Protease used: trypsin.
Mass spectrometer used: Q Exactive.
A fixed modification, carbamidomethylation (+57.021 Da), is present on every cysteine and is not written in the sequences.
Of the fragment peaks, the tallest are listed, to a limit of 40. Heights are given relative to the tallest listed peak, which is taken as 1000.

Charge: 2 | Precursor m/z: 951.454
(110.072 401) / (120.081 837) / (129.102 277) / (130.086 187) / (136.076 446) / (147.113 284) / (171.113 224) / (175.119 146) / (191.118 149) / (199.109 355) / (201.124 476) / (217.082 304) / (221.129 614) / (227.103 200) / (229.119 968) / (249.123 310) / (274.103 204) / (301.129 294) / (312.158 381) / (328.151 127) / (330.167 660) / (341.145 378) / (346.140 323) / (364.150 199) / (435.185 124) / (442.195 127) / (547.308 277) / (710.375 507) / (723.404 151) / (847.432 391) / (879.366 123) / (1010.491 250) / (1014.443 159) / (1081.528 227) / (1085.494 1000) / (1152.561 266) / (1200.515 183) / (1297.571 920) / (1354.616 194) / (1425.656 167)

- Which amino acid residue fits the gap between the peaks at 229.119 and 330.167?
  They sit 101.048 apart, and that matches threonine (T) (residue mass 101.048).

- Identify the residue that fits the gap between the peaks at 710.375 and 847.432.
  The match is histidine (H): gap 137.057, residue mass 137.059.

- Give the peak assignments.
  - 147.11: y1 +K
- 547.31: y5
- 710.38: y6 +Y
- 847.43: y7 +H
- 1010.49: y8 +Y
- 1081.53: y9 +A
- 1152.56: y10 +A
- 1354.62: y12 +SD
- 1425.66: y13 +A
- 229.12: b2 +ID
- 330.17: b3 +T
- 129.10: y1-18
- 130.09: y1-17
- 312.16: b3-18
- 201.12: a2
- 217.08: DT internal
- 221.13: TF-28 internal
- 249.12: TF internal
- 274.10: ASD internal
- 301.13: YH internal
- 346.14: DTF-18 internal
- 364.15: DTF internal
- 435.19: DTFA internal
- 110.07: imm H
- 120.08: imm F
- 136.08: imm Y

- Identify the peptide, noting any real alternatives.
  IDTFASDAAYHYEGTLK (very high)

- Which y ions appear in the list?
  y1, y5, y6, y7, y8, y9, y10, y12 and y13.

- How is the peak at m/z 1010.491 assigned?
  The signal at m/z 1010.491 corresponds to y8, namely the last 8 residues (YHYEGTLK), charge 1+.

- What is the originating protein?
  Uncharacterized protein (HMPREF9195_00473, A0AA87TFP1, Treponema medium), residues 199 to 215.

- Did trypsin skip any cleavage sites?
  None.